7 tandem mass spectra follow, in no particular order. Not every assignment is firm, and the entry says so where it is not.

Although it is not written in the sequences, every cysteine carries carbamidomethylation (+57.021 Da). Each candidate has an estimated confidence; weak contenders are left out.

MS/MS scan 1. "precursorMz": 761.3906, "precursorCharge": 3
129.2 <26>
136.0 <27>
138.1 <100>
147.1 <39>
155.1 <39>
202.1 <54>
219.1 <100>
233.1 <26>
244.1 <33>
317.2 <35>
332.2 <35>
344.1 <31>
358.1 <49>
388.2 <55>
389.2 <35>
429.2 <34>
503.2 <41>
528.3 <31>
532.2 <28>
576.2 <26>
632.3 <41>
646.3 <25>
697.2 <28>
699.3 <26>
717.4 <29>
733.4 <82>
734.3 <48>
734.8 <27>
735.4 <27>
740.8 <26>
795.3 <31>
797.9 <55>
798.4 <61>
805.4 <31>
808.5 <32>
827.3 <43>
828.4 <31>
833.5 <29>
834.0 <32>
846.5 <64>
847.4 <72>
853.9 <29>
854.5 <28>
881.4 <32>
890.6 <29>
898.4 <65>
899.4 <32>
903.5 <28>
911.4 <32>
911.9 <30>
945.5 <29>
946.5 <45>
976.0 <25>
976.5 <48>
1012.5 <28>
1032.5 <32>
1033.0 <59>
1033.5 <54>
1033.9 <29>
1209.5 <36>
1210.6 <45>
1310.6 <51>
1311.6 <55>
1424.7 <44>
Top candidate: none found

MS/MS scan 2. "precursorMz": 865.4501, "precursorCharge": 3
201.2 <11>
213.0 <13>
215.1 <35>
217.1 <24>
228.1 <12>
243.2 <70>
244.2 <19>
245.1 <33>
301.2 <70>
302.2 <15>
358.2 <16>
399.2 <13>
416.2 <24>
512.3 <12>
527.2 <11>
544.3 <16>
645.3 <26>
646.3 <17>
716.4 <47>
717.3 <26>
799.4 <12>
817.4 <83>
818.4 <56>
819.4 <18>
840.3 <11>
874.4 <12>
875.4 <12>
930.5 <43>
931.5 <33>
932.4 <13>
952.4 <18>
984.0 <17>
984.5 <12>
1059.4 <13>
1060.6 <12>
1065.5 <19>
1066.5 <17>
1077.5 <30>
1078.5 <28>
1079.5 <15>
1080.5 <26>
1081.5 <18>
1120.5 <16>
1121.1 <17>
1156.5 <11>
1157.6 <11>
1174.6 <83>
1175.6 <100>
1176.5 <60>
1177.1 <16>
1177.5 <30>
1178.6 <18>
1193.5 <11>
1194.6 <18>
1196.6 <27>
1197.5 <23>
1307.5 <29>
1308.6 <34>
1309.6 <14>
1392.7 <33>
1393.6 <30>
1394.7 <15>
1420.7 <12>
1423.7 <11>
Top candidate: IELSSVTQAEINLPFITATQDGPK + a sodium ion in place of a proton (+21.982 Da) (site open) (90%)
Peak labels:
201.2 <11> (?)
213.0 <13> (?)
215.1 <35> (a2)
217.1 <24> (?)
228.1 <12> (?)
243.2 <70> (b2)
244.2 <19> (y2)
245.1 <33> (?)
301.2 <70> (y3)
302.2 <15> (?)
358.2 <16> (?)
399.2 <13> (y4-NH3)
416.2 <24> (y4)
512.3 <12> (b5-H2O)
527.2 <11> (y5-NH3)
544.3 <16> (y5)
645.3 <26> (y6)
646.3 <17> (?)
716.4 <47> (y7)
717.3 <26> (y7 M+1)
799.4 <12> (y8-H2O)
817.4 <83> (y8)
818.4 <56> (y8 M+1)
819.4 <18> (?)
840.3 <11> (?)
874.4 <12> (?)
875.4 <12> (?)
930.5 <43> (y9)
931.5 <33> (?)
932.4 <13> (?)
952.4 <18> (?)
984.0 <17> (?)
984.5 <12> (?)
1059.4 <13> (?)
1060.6 <12> (?)
1065.5 <19> (?)
1066.5 <17> (?)
1077.5 <30> (y10)
1078.5 <28> (?)
1079.5 <15> (?)
1080.5 <26> (b10)
1081.5 <18> (b10 M+1)
1120.5 <16> (y21^2+)
1121.1 <17> (?)
1156.5 <11> (y11-H2O)
1157.6 <11> (y11-NH3)
1174.6 <83> (y11)
1175.6 <100> (b11-H2O)
1176.5 <60> (b11-H2O M+1)
1177.1 <16> (y22^2+)
1177.5 <30> (?)
1178.6 <18> (?)
1193.5 <11> (b11)
1194.6 <18> (?)
1196.6 <27> (?)
1197.5 <23> (?)
1307.5 <29> (b12)
1308.6 <34> (?)
1309.6 <14> (?)
1392.7 <33> (?)
1393.6 <30> (?)
1394.7 <15> (?)
1420.7 <12> (b13)
1423.7 <11> (?)

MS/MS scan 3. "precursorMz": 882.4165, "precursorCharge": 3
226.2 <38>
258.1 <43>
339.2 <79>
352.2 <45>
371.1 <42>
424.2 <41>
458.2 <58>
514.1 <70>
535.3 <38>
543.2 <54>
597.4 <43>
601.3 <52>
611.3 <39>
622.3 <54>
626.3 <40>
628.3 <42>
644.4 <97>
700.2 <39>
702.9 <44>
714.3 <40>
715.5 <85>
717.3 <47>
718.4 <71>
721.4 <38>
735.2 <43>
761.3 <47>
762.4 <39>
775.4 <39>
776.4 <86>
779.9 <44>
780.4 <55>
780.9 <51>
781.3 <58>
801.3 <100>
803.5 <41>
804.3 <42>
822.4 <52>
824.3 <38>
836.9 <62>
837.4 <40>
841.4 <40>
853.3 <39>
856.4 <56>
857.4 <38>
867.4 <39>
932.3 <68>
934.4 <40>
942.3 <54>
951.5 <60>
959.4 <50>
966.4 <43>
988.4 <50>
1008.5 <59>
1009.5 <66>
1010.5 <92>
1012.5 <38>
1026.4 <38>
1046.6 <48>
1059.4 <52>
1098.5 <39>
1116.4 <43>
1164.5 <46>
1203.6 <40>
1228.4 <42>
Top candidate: EAGGMPQIFGTITISDGISM(ox)GTEGMK selected as M+1 (65%); alternatively something else (35%)
Peak labels:
226.2 <38> (?)
258.1 <43> (b3)
339.2 <79> (?)
352.2 <45> (?)
371.1 <42> (?)
424.2 <41> (?)
458.2 <58> (?)
514.1 <70> (?)
535.3 <38> (?)
543.2 <54> (b6)
597.4 <43> (?)
601.3 <52> (?)
611.3 <39> (?)
622.3 <54> (y6)
626.3 <40> (?)
628.3 <42> (?)
644.4 <97> (?)
700.2 <39> (?)
702.9 <44> (?)
714.3 <40> (?)
715.5 <85> (?)
717.3 <47> (?)
718.4 <71> (?)
721.4 <38> (?)
735.2 <43> (?)
761.3 <47> (?)
762.4 <39> (?)
775.4 <39> (?)
776.4 <86> (?)
779.9 <44> (?)
780.4 <55> (?)
780.9 <51> (?)
781.3 <58> (?)
801.3 <100> (?)
803.5 <41> (?)
804.3 <42> (?)
822.4 <52> (?)
824.3 <38> (?)
836.9 <62> (?)
837.4 <40> (?)
841.4 <40> (?)
853.3 <39> (?)
856.4 <56> (y8)
857.4 <38> (y8 M+1)
867.4 <39> (?)
932.3 <68> (?)
934.4 <40> (?)
942.3 <54> (?)
951.5 <60> (?)
959.4 <50> (?)
966.4 <43> (?)
988.4 <50> (b10)
1008.5 <59> (?)
1009.5 <66> (?)
1010.5 <92> (?)
1012.5 <38> (b20^2+)
1026.4 <38> (y10)
1046.6 <48> (?)
1059.4 <52> (?)
1098.5 <39> (?)
1116.4 <43> (?)
1164.5 <46> (?)
1203.6 <40> (?)
1228.4 <42> (y12)

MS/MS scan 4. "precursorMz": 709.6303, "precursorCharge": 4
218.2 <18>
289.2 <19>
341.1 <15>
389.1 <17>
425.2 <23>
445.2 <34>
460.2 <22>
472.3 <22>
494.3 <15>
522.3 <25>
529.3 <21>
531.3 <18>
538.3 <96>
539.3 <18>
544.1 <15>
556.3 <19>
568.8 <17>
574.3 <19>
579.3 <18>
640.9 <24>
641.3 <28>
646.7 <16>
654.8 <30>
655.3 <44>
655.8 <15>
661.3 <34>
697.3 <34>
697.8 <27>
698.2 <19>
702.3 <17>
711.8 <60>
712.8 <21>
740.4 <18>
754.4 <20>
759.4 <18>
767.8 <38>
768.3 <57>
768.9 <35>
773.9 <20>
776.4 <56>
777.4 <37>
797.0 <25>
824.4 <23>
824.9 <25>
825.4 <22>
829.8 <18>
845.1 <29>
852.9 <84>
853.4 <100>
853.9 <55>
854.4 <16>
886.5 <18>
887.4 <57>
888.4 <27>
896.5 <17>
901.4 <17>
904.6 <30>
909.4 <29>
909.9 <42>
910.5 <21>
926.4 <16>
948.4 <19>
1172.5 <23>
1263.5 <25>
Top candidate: KLDHN(deam)YIGTEHLLLGLLQDSEGVAAK (75%); alternatively KLDHNYIGTEHLLLGLLQDSEGVAAK selected as M+1 (5%); alternatively something else (20%)
The 1 Da shift has two readings: isotope or deamidation.
Peak labels (first sequence):
218.2 <18> (y2)
289.2 <19> (y3)
341.1 <15> (?)
389.1 <17> (?)
425.2 <23> (?)
445.2 <34> (y5)
460.2 <22> (?)
472.3 <22> (?)
494.3 <15> (b4)
522.3 <25> (b9^2+)
529.3 <21> (?)
531.3 <18> (?)
538.3 <96> (?)
539.3 <18> (?)
544.1 <15> (?)
556.3 <19> (y6-H2O)
568.8 <17> (?)
574.3 <19> (y6)
579.3 <18> (?)
640.9 <24> (?)
641.3 <28> (?)
646.7 <16> (?)
654.8 <30> (?)
655.3 <44> (b11^2+)
655.8 <15> (?)
661.3 <34> (y7)
697.3 <34> (?)
697.8 <27> (?)
698.2 <19> (?)
702.3 <17> (?)
711.8 <60> (b12^2+)
712.8 <21> (?)
740.4 <18> (?)
754.4 <20> (b6-H2O)
759.4 <18> (b13-H2O^2+ or y8-NH3)
767.8 <38> (?)
768.3 <57> (b13^2+)
768.9 <35> (?)
773.9 <20> (?)
776.4 <56> (y8)
777.4 <37> (?)
797.0 <25> (?)
824.4 <23> (?)
824.9 <25> (b14^2+)
825.4 <22> (?)
829.8 <18> (?)
845.1 <29> (?)
852.9 <84> (?)
853.4 <100> (b15^2+)
853.9 <55> (?)
854.4 <16> (?)
886.5 <18> (y9-H2O)
887.4 <57> (?)
888.4 <27> (?)
896.5 <17> (?)
901.4 <17> (?)
904.6 <30> (y9)
909.4 <29> (?)
909.9 <42> (b16^2+)
910.5 <21> (?)
926.4 <16> (?)
948.4 <19> (?)
1172.5 <23> (b10)
1263.5 <25> (?)

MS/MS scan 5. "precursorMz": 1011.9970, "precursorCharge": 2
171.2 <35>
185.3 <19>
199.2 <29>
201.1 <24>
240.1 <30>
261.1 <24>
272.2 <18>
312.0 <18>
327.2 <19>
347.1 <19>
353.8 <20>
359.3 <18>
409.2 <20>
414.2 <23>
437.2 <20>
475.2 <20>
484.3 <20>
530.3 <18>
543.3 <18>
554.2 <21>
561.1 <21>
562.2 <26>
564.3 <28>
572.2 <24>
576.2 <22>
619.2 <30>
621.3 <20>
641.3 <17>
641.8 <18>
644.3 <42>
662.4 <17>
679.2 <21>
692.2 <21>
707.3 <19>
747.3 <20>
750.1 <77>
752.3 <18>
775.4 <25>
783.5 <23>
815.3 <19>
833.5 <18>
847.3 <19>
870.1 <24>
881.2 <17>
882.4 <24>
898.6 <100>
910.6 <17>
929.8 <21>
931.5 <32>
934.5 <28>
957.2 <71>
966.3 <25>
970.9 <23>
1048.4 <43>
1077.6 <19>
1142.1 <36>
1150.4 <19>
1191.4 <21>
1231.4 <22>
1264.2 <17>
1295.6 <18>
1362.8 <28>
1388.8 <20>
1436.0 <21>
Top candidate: VVGIDLGTTNSCVAVM(ox)EGGK (40%); alternatively something else (60%)
Peak labels:
171.2 <35> (a2)
185.3 <19> (?)
199.2 <29> (b2)
201.1 <24> (?)
240.1 <30> (?)
261.1 <24> (y3)
272.2 <18> (?)
312.0 <18> (?)
327.2 <19> (?)
347.1 <19> (?)
353.8 <20> (?)
359.3 <18> (?)
409.2 <20> (?)
414.2 <23> (?)
437.2 <20> (?)
475.2 <20> (?)
484.3 <20> (b5)
530.3 <18> (?)
543.3 <18> (?)
554.2 <21> (?)
561.1 <21> (?)
562.2 <26> (?)
564.3 <28> (?)
572.2 <24> (?)
576.2 <22> (?)
619.2 <30> (y6-NH3)
621.3 <20> (?)
641.3 <17> (?)
641.8 <18> (?)
644.3 <42> (?)
662.4 <17> (?)
679.2 <21> (?)
692.2 <21> (?)
707.3 <19> (y7)
747.3 <20> (?)
750.1 <77> (?)
752.3 <18> (?)
775.4 <25> (?)
783.5 <23> (?)
815.3 <19> (?)
833.5 <18> (?)
847.3 <19> (?)
870.1 <24> (?)
881.2 <17> (?)
882.4 <24> (?)
898.6 <100> (?)
910.6 <17> (?)
929.8 <21> (?)
931.5 <32> (?)
934.5 <28> (?)
957.2 <71> (?)
966.3 <25> (y9)
970.9 <23> (?)
1048.4 <43> (?)
1077.6 <19> (?)
1142.1 <36> (?)
1150.4 <19> (?)
1191.4 <21> (?)
1231.4 <22> (?)
1264.2 <17> (?)
1295.6 <18> (?)
1362.8 <28> (?)
1388.8 <20> (?)
1436.0 <21> (?)

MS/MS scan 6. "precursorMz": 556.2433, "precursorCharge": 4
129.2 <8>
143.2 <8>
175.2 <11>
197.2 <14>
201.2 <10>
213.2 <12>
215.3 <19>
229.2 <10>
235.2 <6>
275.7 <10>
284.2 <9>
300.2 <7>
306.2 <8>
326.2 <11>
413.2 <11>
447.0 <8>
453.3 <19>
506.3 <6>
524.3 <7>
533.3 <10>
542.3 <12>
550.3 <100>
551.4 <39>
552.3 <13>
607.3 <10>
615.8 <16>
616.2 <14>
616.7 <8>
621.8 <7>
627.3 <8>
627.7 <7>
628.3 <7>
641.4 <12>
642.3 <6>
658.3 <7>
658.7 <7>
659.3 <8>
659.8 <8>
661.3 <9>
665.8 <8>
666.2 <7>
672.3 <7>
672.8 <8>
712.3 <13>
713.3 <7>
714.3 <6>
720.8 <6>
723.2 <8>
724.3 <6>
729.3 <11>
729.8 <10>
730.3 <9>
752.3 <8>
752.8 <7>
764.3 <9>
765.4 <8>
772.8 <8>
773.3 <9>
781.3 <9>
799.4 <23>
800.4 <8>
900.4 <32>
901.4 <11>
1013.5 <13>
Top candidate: GGLDFTKDDENINSQPFMR, carrying a calcium ion in place of two protons (+37.947 Da) at an undetermined site (90%)
Peak labels:
129.2 <8> (?)
143.2 <8> (?)
175.2 <11> (y1)
197.2 <14> (?)
201.2 <10> (?)
213.2 <12> (?)
215.3 <19> (?)
229.2 <10> (?)
235.2 <6> (?)
275.7 <10> (y4^2+)
284.2 <9> (?)
300.2 <7> (?)
306.2 <8> (y2)
326.2 <11> (?)
413.2 <11> (?)
447.0 <8> (?)
453.3 <19> (y3)
506.3 <6> (?)
524.3 <7> (?)
533.3 <10> (y4-NH3)
542.3 <12> (?)
550.3 <100> (y4)
551.4 <39> (y4 M+1)
552.3 <13> (?)
607.3 <10> (?)
615.8 <16> (b11^2+)
616.2 <14> (?)
616.7 <8> (?)
621.8 <7> (?)
627.3 <8> (?)
627.7 <7> (?)
628.3 <7> (?)
641.4 <12> (?)
642.3 <6> (?)
658.3 <7> (?)
658.7 <7> (?)
659.3 <8> (?)
659.8 <8> (?)
661.3 <9> (y5-NH3)
665.8 <8> (y16^3+)
666.2 <7> (?)
672.3 <7> (b12^2+)
672.8 <8> (?)
712.3 <13> (?)
713.3 <7> (?)
714.3 <6> (?)
720.8 <6> (?)
723.2 <8> (?)
724.3 <6> (?)
729.3 <11> (b13^2+)
729.8 <10> (?)
730.3 <9> (?)
752.3 <8> (y12^2+)
752.8 <7> (?)
764.3 <9> (?)
765.4 <8> (?)
772.8 <8> (?)
773.3 <9> (b14^2+)
781.3 <9> (?)
799.4 <23> (?)
800.4 <8> (?)
900.4 <32> (?)
901.4 <11> (?)
1013.5 <13> (?)

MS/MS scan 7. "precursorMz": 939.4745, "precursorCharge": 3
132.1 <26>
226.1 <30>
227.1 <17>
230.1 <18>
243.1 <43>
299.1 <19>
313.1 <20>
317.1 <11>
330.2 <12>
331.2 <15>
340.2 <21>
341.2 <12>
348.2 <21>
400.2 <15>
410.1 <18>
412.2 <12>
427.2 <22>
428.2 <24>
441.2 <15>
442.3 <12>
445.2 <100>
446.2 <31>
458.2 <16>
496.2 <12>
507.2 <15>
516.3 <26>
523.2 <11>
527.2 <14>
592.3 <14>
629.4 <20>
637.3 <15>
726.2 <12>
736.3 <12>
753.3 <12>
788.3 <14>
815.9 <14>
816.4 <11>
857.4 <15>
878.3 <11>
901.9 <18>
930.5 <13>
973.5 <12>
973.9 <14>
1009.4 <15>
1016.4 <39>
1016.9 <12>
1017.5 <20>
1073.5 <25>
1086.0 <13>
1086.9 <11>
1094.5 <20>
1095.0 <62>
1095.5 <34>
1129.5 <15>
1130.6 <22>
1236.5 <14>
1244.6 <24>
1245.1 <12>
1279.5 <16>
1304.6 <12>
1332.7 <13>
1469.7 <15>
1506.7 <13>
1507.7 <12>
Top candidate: NQSGATLNAIAGVLPELIGGSADLAPSNK, carrying a calcium ion in place of two protons (+37.947 Da) at an undetermined site (40%); alternatively something else (60%)
Peak labels:
132.1 <26> (?)
226.1 <30> (b2-NH3)
227.1 <17> (?)
230.1 <18> (?)
243.1 <43> (b2)
299.1 <19> (?)
313.1 <20> (b3-NH3)
317.1 <11> (?)
330.2 <12> (b3 or y3-H2O)
331.2 <15> (y3-NH3)
340.2 <21> (?)
341.2 <12> (?)
348.2 <21> (y3)
400.2 <15> (?)
410.1 <18> (?)
412.2 <12> (?)
427.2 <22> (y4-H2O)
428.2 <24> (y4-NH3)
441.2 <15> (b5-NH3)
442.3 <12> (?)
445.2 <100> (y4)
446.2 <31> (y4 M+1)
458.2 <16> (b5)
496.2 <12> (?)
507.2 <15> (?)
516.3 <26> (y5)
523.2 <11> (?)
527.2 <14> (?)
592.3 <14> (?)
629.4 <20> (y6)
637.3 <15> (?)
726.2 <12> (?)
736.3 <12> (?)
753.3 <12> (?)
788.3 <14> (b16^2+)
815.9 <14> (?)
816.4 <11> (?)
857.4 <15> (b9)
878.3 <11> (?)
901.9 <18> (?)
930.5 <13> (?)
973.5 <12> (?)
973.9 <14> (?)
1009.4 <15> (?)
1016.4 <39> (y11)
1016.9 <12> (?)
1017.5 <20> (?)
1073.5 <25> (y22^2+)
1086.0 <13> (?)
1086.9 <11> (?)
1094.5 <20> (?)
1095.0 <62> (b23^2+)
1095.5 <34> (?)
1129.5 <15> (y12)
1130.6 <22> (?)
1236.5 <14> (?)
1244.6 <24> (y26^2+)
1245.1 <12> (?)
1279.5 <16> (?)
1304.6 <12> (?)
1332.7 <13> (?)
1469.7 <15> (?)
1506.7 <13> (y15)
1507.7 <12> (y15 M+1)

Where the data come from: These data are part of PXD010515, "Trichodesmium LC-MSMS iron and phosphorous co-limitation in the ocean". The sample was obtained from Trichodesmium erythraeum IMS101. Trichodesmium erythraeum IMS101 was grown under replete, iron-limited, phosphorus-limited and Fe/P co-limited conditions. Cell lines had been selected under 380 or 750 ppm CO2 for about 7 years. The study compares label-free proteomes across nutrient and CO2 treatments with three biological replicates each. Sample conditions: strain: IMS101. The proteins had been digested by trypsin. MS used: Orbitrap Fusion. Fragment tolerance: 0.5 m/z.